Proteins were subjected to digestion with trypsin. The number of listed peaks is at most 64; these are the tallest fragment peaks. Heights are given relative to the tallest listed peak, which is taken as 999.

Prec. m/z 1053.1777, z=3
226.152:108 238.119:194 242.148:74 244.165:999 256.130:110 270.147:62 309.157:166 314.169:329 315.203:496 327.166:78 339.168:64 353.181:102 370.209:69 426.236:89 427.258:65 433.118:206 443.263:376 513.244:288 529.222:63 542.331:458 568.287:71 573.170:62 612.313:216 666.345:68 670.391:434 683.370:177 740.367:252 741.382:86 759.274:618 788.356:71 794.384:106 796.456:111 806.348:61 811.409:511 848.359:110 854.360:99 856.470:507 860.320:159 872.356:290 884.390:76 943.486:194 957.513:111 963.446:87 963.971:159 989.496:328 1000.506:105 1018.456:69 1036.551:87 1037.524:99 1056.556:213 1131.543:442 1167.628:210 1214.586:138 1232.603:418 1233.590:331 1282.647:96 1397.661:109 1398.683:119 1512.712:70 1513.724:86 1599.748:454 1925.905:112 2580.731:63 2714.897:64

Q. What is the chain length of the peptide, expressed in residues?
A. Residues: 29.

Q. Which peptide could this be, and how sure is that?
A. LAEIQQLM[Oxidation]GMTPASASDDDLPTWQVQAPK
Assignment confidence: 98%

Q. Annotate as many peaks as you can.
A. y2 244.17 | y3 315.20 | y4 443.26 | y5 542.33 | y6 670.39 | y7 856.47 | y8 957.51 | y13 1512.71 | y14 1599.75 | y18 1925.91 | y18²⁺ 963.45 | b3 314.17 | b4 427.26 | b6 683.37 | b7 796.46 | b8 943.49 | b9 1000.51 | b10 1131.54 | b11 1232.60 | y4-NH3 426.24 | y9-H2O 1036.55 | y9-NH3 1037.52 | y28-H2O²⁺ 1513.72 | b6-NH3 666.35 | b11-H2O 1214.59 | int PAS-H2O 238.12 | int IQ 242.15 | int PAS 256.13 | int PASA 327.17 | int IQQ 370.21 | int SDDD 433.12 | int PTWQ 513.24 | int PASASD 529.22 | int PTWQV 612.31 | int PTWQVQ 740.37